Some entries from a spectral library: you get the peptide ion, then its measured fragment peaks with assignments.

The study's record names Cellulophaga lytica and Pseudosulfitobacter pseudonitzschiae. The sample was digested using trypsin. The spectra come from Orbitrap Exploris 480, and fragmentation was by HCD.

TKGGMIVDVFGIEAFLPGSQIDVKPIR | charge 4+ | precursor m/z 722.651
[104.053:40] imm(M)
[120.081:179] imm(F)
[129.102:62]
[136.076:44]
[143.118:34] internal GI-CO
[155.082:23] internal PG
[157.135:62]
[171.113:26] internal GI
[185.130:30]
[201.088:24] internal EA
[201.123:22]
[219.114:57] internal AF
[230.152:21] b2
[233.166:46]
[348.157:68] internal EAF
[370.173:60] internal PGSQ
[385.256:86] y3
[401.711:32] b8++
[403.905:54] y11+++
[483.253:25] internal PGSQI
[490.268:25]
[513.355:40] y4
[518.266:24]
[528.311:42] y9++
[556.821:53] y10++
[588.316:34] b6
[596.346:46] y11-H2O++
[596.842:52] y11-NH3++
[598.284:71] internal PGSQID
[605.352:999] y11++
[605.978:26]
[610.325:24]
[612.421:82] y5
[652.371:21]
[660.334:21]
[661.897:174] y12++
[674.352:25] b13++
[687.392:37] b7
[701.376:23]
[709.870:25] b14++
[710.381:30]
[727.453:86] y6
[735.423:70] y13++
[770.945:73] y14++
[802.412:86] b8
[820.399:23]
[825.426:23]
[835.468:69] y15++
[840.530:59] y7
[901.486:75] b9
[902.478:37]
[906.490:27]
[928.933:104]
[1002.489:34]
[1004.521:23]
[1006.500:30]
[1014.492:21]
[1048.553:36] b10
[1055.612:31] y9
[1105.577:165] b11
[1112.627:38] y10
[1209.696:287] y11
[1218.646:41] b12
[1219.667:27]
Certainty: secure, 99%

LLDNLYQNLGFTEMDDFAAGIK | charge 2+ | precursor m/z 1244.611
[144.406:120]
[228.135:144] internal NL
[343.162:308] internal LDN
[388.254:125] y4
[398.882:101]
[456.246:276] b4
[459.292:190] y5
[524.307:199]
[541.339:174]
[569.327:248] b5
[606.358:189] y6
[721.386:175] y7
[732.389:170] b6
[957.472:147] b8-NH3
[974.511:162]
[1036.490:130]
[1087.578:254] b9
[1197.537:359] y11
[1344.629:245] y12
[1401.631:999] y13
[1508.289:128]
[1514.720:287] y14
[1628.775:329] y15
[1739.766:178] y16-NH3
[1919.874:174] y17
Certainty: secure, 99%

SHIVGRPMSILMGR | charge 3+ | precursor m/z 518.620
[110.071:48] imm(H)
[129.102:48]
[152.082:17]
[166.061:26]
[167.093:23]
[174.159:22]
[175.120:21] y1
[179.092:20]
[185.164:16]
[195.088:25]
[197.103:80] a2
[207.087:15] b2-H2O
[208.072:77]
[215.113:12] y2-NH3
[223.156:26] internal HI-CO
[225.098:436] b2
[251.150:17] internal HI
[313.197:14] internal VGR
[320.171:12] b3-H2O
[338.182:104] b3
[354.189:13]
[363.179:13] y3
[426.284:23] internal IVGR
[437.250:12] b4
[447.270:63]
[452.741:13] y8++
[476.268:21] y4
[483.253:10] b9++
[489.608:162] y13+++
[500.935:15]
[501.272:25]
[512.617:20] parent-H2O+++
[559.303:124] y10++
[589.347:12] y5
[608.836:588] y11++
[633.340:13]
[647.859:11]
[656.873:11]
[665.379:999] y12++
[676.384:24] y6
[809.362:15]
[854.492:17]
[904.474:93] y8
[1100.568:20] y10-NH3
Certainty: secure, 99%

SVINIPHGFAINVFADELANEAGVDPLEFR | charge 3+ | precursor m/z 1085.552
[120.081:106] imm(F)
[159.113:92] a2
[175.119:195] y1
[187.108:102] b2
[228.134:84] internal IN
[245.077:82] internal DE
[315.131:78] internal ANE
[322.186:250] y2
[334.139:94] internal FAD
[414.236:152] b4
[415.223:137]
[451.229:125] y3
[527.319:100] b5
[528.306:162]
[632.849:142]
[641.388:90]
[661.368:999] y5
[677.377:78]
[681.888:87] b13++
[682.380:127]
[682.882:130]
[692.382:115]
[748.418:156]
[769.439:74]
[776.398:351] y6
[805.436:178]
[848.954:76]
[875.461:123] y7
[876.468:263]
[878.478:209]
[913.479:104]
[913.971:146]
[932.488:394] y8
[933.489:395] y8 isotope
[989.556:78]
[1003.519:299] y9
[1004.526:379]
[1036.562:74] b10
[1046.575:283]
[1127.576:137]
[1132.562:80] y10
[1133.573:150]
[1139.567:156]
[1147.631:172]
[1148.618:176]
[1149.639:174] b11
[1216.149:88]
[1218.665:172]
[1246.618:189] y11
[1247.606:215] y23++
[1251.673:81]
[1263.685:89] b12
[1264.678:126] b12 isotope
[1289.699:150]
[1290.679:192]
[1317.654:149] y12
[1318.651:230] y12 isotope
[1351.722:100]
[1362.746:83] b13
[1363.759:128] b13 isotope
[1364.757:155] b13 2nd isotope
[1383.751:89]
[1388.764:111]
[1510.826:110]
Certainty: probable, 90%

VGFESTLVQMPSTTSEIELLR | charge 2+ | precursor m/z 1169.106
[120.081:46] imm(F)
[129.963:24]
[136.076:20]
[138.400:28]
[138.413:34]
[138.524:22]
[175.120:47] y1
[205.098:22] internal GF
[277.120:24] internal FE
[304.167:24] b3
[334.140:35] internal GFE
[357.250:38]
[379.163:37]
[401.289:33] y3
[405.213:32] a4
[433.209:81] b4
[444.281:28]
[474.233:26]
[500.302:21]
[501.276:22]
[504.204:30]
[530.333:28] y4
[557.371:29]
[585.266:37]
[599.281:31]
[603.277:54] b6-H2O
[617.292:48]
[621.290:44] b6
[635.306:63]
[643.422:22] y5
[671.343:44]
[698.337:76]
[706.374:48]
[716.364:133] b7-H2O
[721.834:31]
[734.374:155] b7
[797.421:30]
[815.434:52] b8-H2O
[833.444:82] b8
[859.486:26] y7
[862.428:27]
[924.007:98]
[924.524:63]
[926.472:44]
[943.493:46] b9-H2O
[960.544:32] y8
[961.501:94] b9
[980.564:29]
[1061.594:26] y9
[1074.523:23] b10-H2O
[1092.545:61] b10
[1148.613:27] y10
[1152.597:23]
[1160.632:34]
[1227.647:27] y11-H2O
[1228.669:26]
[1245.670:999] y11
[1376.712:341] y12
[1487.744:100] y13-NH3
[1504.768:372] y13
[1506.747:64]
[1603.838:201] y14
[1716.936:52] y15
[1847.050:40]
Certainty: secure, 99%